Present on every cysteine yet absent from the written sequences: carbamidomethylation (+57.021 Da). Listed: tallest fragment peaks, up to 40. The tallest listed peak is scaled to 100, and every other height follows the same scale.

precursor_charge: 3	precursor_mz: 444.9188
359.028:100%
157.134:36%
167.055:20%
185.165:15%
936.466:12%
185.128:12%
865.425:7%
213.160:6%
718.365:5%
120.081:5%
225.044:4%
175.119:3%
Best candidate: ALVLAFNKWDR
Certainty: 0.99
Runners-up: none found
Elemental formula: C63H97N17O15 | Calculated monoisotopic mass: 1331.7350 Da | Precursor error: -0.3 ppm | Bonds covered: 5 of 10 | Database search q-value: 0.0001 | Residues the ladder does not order: A1-L2, V3-L4, N7-D10
Explained peaks: 120.081 = imm F; 157.134 = a2; 175.119 = y1; 185.128 = b2; 718.365 = y5; 865.425 = y6; 936.466 = y7

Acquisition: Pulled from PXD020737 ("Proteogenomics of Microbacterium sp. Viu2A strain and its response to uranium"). Source species: Microbacterium sp. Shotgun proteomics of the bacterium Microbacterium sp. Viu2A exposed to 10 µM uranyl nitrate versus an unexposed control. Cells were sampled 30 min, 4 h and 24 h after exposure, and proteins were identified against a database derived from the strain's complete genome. Digested with trypsin. MS/MS acquired on Q Exactive HF.